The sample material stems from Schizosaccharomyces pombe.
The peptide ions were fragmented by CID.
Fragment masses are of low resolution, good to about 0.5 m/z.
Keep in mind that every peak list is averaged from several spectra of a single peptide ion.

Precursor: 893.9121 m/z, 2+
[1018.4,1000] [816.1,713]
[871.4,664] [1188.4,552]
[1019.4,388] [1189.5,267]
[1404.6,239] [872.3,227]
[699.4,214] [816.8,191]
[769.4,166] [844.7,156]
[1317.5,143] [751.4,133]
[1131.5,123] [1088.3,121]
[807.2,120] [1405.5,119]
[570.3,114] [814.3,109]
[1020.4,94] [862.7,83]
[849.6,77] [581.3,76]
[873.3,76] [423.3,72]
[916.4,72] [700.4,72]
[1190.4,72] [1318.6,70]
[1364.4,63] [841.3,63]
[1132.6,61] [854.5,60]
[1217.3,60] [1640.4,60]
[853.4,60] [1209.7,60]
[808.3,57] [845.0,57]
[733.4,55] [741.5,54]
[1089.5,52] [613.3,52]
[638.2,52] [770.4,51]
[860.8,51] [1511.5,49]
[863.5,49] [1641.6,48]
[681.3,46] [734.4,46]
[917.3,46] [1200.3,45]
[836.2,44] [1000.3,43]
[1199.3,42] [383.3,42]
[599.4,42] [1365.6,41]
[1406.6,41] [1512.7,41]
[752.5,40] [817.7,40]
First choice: VGPESEGIFGDEFFEK
Probability correct: 0.99
Mods: none
Chemical formula: C82H115N17O28
Intensity explained: 75%
Protein: Ubiquitin-activating enzyme E1 1 (ptr3, O94609)
Species: Schizosaccharomyces pombe
Order not shown by the fragments: P3-E4, E15-K16
Marked peaks:
| m/z | ion |
|---|---|
| 423.3 | y3 |
| 570.3 | y4 |
| 699.4 | y5 |
| 814.3 | y6 |
| 871.4 | y7 |
| 1018.4 | y8 |
| 1131.5 | y9 |
| 1188.4 | y10 |
| 1317.5 | y11 |
| 1404.6 | y12 |
| 816.1 | y14++ |
| 844.7 | y15++ |
| 383.3 | b4 |
| 769.4 | b8 |
| 916.4 | b9 |
| 1511.5 | b14 |
| 681.3 | y5-H2O |
| 853.4 | y7-H2O |
| 581.3 | b6-H2O |
| 638.2 | b7-H2O |
| 751.4 | b8-H2O |
| 700.4 | y5 iso1 |
| 752.5 | b8-H2O iso1 |
| 770.4 | b8 iso1 |
| 872.3 | y7 iso1 |
| 917.3 | b9 iso1 |
| 1019.4 | y8 iso1 |
| 1132.6 | y9 iso1 |
| 1189.5 | y10 iso1 |
| 1318.6 | y11 iso1 |
| 1405.5 | y12 iso1 |
| 1512.7 | b14 iso1 |